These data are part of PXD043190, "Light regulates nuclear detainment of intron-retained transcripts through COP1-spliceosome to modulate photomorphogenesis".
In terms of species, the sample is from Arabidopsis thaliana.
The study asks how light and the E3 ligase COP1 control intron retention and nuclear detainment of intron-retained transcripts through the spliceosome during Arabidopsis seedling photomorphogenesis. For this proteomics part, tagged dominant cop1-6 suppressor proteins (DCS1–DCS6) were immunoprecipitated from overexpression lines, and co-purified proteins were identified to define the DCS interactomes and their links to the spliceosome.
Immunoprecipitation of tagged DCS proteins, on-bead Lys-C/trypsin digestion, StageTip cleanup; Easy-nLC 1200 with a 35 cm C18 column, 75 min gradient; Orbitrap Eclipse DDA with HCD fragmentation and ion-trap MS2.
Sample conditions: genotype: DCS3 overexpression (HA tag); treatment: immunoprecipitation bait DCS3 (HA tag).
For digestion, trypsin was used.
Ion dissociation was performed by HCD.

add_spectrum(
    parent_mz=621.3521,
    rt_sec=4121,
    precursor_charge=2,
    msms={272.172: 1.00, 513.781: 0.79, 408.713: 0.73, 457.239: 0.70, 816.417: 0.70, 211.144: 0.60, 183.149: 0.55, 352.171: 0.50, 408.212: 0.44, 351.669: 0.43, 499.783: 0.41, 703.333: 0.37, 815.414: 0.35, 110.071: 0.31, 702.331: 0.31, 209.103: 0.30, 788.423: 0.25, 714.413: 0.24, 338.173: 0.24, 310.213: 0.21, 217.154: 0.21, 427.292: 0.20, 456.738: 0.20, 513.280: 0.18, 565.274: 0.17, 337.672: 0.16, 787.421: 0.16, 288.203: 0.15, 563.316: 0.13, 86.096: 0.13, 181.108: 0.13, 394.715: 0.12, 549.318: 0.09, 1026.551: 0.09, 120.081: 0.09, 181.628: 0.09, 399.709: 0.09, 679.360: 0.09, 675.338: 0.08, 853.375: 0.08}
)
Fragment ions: 217.154 y2, 427.292 y4, 209.103 b2, 565.274 b5, 702.331 b6, 351.669 b6 2+, 815.414 b7, 408.212 b7 2+, 456.738 b8 2+, 513.280 b9 2+, 181.108 a2, 787.421 a7, 310.213 internal PIV, 86.096 Imm-L/I, 110.071 Imm-H
Peptide call: HAIQDHLPIVV (confidence 99%)
PTMs: none
Molecular formula: C57H92N16O15
Theoretical neutral mass: 1240.6928 Da
Intensity explained: 31%
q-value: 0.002
Precursor neutral mass: 1240.690 Da
Stretches of unproven order: H1-A2, I3-D5